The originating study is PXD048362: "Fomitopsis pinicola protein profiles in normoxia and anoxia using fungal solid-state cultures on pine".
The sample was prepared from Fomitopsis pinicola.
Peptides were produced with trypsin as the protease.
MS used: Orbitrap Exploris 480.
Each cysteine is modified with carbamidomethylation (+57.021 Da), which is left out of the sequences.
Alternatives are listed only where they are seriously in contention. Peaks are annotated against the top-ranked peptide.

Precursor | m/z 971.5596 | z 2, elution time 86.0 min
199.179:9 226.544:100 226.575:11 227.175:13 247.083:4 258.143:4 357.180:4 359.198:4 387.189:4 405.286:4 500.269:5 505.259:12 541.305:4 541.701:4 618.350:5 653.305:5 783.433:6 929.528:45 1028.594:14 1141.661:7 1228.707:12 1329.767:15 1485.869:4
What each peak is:
- y4, 505.26
- y5, 618.35
- y8, 929.53
- y9, 1028.59
- y10, 1141.66
- y11, 1228.71
- y12, 1329.77
- y14, 1485.87
- b2, 227.18
- y2-H2O, 258.14
- y3-NH3, 387.19
- b8-H2O, 783.43
- a2, 199.18
Matches:
#1 IIETGVTSLVPTIITQEK (confidence 0.99)
Mods: none | Backbone bonds with an ion: 9 of 17